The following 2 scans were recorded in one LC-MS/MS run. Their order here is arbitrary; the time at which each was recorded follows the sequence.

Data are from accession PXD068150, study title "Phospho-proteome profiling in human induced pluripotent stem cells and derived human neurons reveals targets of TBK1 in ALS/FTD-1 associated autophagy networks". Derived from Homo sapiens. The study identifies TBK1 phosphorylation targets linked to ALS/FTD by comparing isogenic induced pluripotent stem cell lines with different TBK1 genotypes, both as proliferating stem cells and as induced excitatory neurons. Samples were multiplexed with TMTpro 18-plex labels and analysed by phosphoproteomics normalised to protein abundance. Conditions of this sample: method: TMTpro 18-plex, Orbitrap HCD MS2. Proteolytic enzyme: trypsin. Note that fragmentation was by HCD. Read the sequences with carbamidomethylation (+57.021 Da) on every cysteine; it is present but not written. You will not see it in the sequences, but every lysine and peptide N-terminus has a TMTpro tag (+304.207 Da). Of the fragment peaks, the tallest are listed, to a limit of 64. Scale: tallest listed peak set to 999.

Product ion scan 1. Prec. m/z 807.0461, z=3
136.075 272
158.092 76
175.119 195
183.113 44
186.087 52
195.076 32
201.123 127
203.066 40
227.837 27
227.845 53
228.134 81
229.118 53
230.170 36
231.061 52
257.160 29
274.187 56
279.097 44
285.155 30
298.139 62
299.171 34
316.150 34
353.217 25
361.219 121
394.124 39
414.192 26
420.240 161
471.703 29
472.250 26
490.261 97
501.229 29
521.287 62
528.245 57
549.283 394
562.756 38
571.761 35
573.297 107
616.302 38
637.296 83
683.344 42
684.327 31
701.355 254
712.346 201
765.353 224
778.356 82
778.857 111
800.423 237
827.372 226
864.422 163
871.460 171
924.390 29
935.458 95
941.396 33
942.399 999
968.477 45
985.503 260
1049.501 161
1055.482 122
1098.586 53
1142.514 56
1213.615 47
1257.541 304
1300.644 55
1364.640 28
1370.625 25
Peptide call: DEYDDLSDLNAVQM[Oxidation]ESVR
Chance of being right: 0.99
Annotated peaks: immonium Y at 136.075 | y1-17 at 158.092 | y1 at 175.119 | int LS-18 at 183.113 | int NA at 186.087 | int LS at 201.123 | int SD at 203.066 | int LN at 228.134 | int DL at 229.118 | int DD at 231.061 | y2-17 at 257.160 | y2 at 274.187 | int YD at 279.097 | int NAV at 285.155 | int DLS-18 at 298.139 | int LNA at 299.171 | int DLS at 316.150 | y3 at 361.219 | int YDD at 394.124 | b1 at 420.240 | y4-18 at 472.250 | y4 at 490.261 | a2 at 521.287 | b2 at 549.283 | y5-64 at 573.297 | y5 at 637.296 | y6-64 at 701.355 | b3 at 712.346 | y6 at 765.353 | y7-64 at 800.423 | b4 at 827.372 | y7 at 864.422 | y8-64 at 871.460 | b5-18 at 924.390 | y8 at 935.458 | b5 at 942.399 | y9-64 at 985.503 | y9 at 1049.501 | b6 at 1055.482 | y10-64 at 1098.586 | b7 at 1142.514 | y11-64 at 1213.615 | b8 at 1257.541 | y12-64 at 1300.644 | y12 at 1364.640 | b9 at 1370.625
Eluted at 159.7 min

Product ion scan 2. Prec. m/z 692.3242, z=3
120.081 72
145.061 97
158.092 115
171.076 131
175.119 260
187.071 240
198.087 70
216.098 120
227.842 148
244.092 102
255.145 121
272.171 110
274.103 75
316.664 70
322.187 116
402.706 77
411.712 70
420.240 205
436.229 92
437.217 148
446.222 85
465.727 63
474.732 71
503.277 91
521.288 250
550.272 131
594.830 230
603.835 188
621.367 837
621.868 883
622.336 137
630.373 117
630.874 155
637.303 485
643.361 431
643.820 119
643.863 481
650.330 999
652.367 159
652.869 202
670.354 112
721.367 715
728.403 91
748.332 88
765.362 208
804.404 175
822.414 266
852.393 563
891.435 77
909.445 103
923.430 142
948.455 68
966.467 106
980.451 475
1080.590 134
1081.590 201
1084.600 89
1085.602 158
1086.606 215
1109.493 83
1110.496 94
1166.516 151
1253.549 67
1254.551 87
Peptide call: DTEATSGEGASQSNNFR
Chance of being right: 0.99
Annotated peaks: immonium F at 120.081 | int SG at 145.061 | y1-17 at 158.092 | y1 at 175.119 | int GE at 187.071 | int SQ-18 at 198.087 | int SQ at 216.098 | int GEG at 244.092 | int SGE at 274.103 | y2 at 322.187 | b1 at 420.240 | y3 at 436.229 | b2-18 at 503.277 | b2 at 521.288 | y4 at 550.272 | a3 at 622.336 | y5 at 637.303 | b3 at 650.330 | b4 at 721.367 | y6-17 at 748.332 | y6 at 765.362 | b5-18 at 804.404 | b5 at 822.414 | y7 at 852.393 | b6-18 at 891.435 | b6 at 909.445 | y8 at 923.430 | b7-18 at 948.455 | b7 at 966.467 | y9 at 980.451 | y10 at 1109.493 | y10 13C at 1110.496 | y11 at 1166.516 | y12 at 1253.549 | y12 13C at 1254.551
Eluted at 91.4 min